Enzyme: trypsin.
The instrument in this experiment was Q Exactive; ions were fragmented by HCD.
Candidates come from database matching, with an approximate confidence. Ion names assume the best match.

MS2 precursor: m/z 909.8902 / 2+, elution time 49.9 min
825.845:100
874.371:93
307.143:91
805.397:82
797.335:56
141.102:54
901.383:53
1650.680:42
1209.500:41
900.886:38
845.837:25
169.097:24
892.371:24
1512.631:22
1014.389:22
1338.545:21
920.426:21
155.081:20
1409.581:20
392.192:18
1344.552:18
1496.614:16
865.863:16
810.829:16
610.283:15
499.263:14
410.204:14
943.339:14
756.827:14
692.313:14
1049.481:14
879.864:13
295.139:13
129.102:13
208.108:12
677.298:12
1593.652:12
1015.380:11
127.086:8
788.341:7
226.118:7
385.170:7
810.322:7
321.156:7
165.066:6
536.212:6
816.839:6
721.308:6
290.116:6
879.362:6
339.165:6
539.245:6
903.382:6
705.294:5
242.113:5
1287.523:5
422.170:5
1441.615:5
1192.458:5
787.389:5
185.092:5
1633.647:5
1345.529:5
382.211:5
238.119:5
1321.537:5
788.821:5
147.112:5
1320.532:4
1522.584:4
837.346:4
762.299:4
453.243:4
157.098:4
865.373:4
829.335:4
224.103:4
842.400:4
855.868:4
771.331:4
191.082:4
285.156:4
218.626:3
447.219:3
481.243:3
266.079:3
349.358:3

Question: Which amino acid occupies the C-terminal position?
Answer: Lysine, i.e. K.

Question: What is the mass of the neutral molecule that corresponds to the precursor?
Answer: Neutral mass = 2 × (m/z − 1.00728) = 1817.766 Da.

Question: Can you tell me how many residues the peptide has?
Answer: It contains 16 residues.

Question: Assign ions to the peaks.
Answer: int PG-CO = 127.086; y1-H2O = 129.102; a2 = 141.102; y1 = 147.112; int PG = 155.081; int PS-CO = 157.098; b2 = 169.097; int PS = 185.092; b3-H2O = 208.108; int GPS-H2O = 224.103; b3 = 226.118; int GPS = 242.113; y2-NH3 = 290.116; y2 = 307.143; int PGPS = 339.165; a5 = 382.211; int PSAE = 385.170; b5-H2O = 392.192; b5 = 410.204; y3 = 422.170; a6 = 453.243; b6 = 481.243; int DLRN = 499.263; y4 = 536.212; int PGPSAE = 539.245; b7 = 610.283; y5 = 692.313; y11++ = 705.294; b14++ = 756.827; y6-H2O = 787.389; y13-NH3++ = 788.821; y13++ = 797.335; y6 = 805.397; y14-H2O++ = 816.839; y14++ = 825.845; y15-H2O++ = 865.373; y15-NH3++ = 865.863; y15++ = 874.371; precursor-H2O++ = 900.886; precursor-NH3++ = 901.383; y7 = 920.426; b10 = 1014.389; y8 = 1049.481; y9-NH3 = 1192.458; y9 = 1209.500; y10-H2O = 1320.532; y10-H2O isotope = 1321.537; y10 = 1338.545; y11 = 1409.581; y12 = 1496.614; b14 = 1512.631; y13 = 1593.652; y14-NH3 = 1633.647; y14 = 1650.680

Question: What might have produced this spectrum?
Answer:
1) APGPSAEC[Carbamidomethyl]EDLRNDC[Carbamidomethyl]K: 99%

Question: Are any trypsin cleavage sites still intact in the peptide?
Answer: No cut occurred after R12, so the count is 1.

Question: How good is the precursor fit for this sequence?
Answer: Taking 909.8909 as the calculated m/z, the error equals -0.8 ppm.

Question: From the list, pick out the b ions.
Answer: b2, b3, b5, b6, b7, b10 and b14.